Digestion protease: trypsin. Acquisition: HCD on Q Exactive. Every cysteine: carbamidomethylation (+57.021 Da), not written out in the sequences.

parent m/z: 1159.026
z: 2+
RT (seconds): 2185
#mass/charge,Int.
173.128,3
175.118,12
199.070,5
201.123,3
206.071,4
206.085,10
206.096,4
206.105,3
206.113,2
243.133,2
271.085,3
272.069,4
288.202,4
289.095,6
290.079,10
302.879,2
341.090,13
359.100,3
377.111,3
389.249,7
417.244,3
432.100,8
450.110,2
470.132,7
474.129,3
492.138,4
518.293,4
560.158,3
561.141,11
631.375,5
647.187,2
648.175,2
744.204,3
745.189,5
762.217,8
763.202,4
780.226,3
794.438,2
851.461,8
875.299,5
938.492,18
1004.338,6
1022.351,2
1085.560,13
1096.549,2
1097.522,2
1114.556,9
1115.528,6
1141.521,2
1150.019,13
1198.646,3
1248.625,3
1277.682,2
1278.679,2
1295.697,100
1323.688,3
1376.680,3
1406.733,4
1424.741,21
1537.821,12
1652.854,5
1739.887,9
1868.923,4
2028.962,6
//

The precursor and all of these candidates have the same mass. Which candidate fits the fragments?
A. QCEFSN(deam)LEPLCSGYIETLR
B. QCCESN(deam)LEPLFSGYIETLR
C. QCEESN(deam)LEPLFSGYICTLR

B; QCCESN(deam)LEPLFSGYIETLR.

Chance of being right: 99%
Interpreted peaks:
- 175.118: y1
- 243.133: internal-LE
- 271.085: b2-18
- 272.069: b2-17
- 288.202: y2
- 289.095: b2
- 290.079: internal-CE
- 359.100: internal-CES-18
- 377.111: internal-CES
- 389.249: y3
- 432.100: b3-17
- 450.110: internal-CCE
- 492.138: internal-CESN(deam)
- 518.293: y4
- 560.158: b4-18
- 561.141: b4-17
- 631.375: y5
- 647.187: b5-18
- 648.175: b5-17
- 762.217: b6-18
- 763.202: b6-17
- 780.226: b6
- 794.438: y6
- 851.461: y7
- 875.299: b7-18
- 938.492: y8
- 1004.338: b8-18
- 1022.351: b8
- 1085.560: y9
- 1150.019: prec-18(2+)
- 1198.646: y10
- 1277.682: y11-18
- 1278.679: y11-17
- 1295.697: y11
- 1406.733: y12-18
- 1424.741: y12
- 1537.821: y13
- 1652.854: y14
- 1739.887: y15
- 1868.923: y16
- 2028.962: y17